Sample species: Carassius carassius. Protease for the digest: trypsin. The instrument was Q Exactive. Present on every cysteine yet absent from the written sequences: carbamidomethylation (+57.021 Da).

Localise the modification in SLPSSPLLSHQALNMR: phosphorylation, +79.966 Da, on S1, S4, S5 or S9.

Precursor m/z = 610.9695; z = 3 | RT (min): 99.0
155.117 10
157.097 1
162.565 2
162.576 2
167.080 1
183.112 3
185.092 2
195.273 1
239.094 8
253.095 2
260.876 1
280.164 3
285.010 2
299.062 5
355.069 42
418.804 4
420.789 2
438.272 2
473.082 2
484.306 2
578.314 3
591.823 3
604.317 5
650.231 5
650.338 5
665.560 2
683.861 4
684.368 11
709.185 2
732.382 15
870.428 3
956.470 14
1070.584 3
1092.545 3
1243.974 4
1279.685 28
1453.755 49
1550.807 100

S1 bears the modification, and the peptide is S[Phospho]LPSSPLLSHQALNMR. y13 at 1453.755 and y14 at 1550.807: consistent with S1, not with S4. It is S1, and not S5, that fits y12(2+) at 683.861, y13 at 1453.755 and y14 at 1550.807. The observation of y11 at 1279.685, y13 at 1453.755 and y14 at 1550.807 is consistent with S1 and inconsistent with S9.

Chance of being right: 0.95
Identified fragments: 157.097 internal-PS-CO, 167.080 internal-PS-H2O, 183.112 b2-H3PO4, 185.092 internal-PS, 253.095 a2, 280.164 b3-H3PO4, 578.314 prec-H3PO4(3+), 591.823 y10(2+), 604.317 y5, 683.861 y12(2+), 732.382 y6, 956.470 y8, 1279.685 y11, 1453.755 y13, 1550.807 y14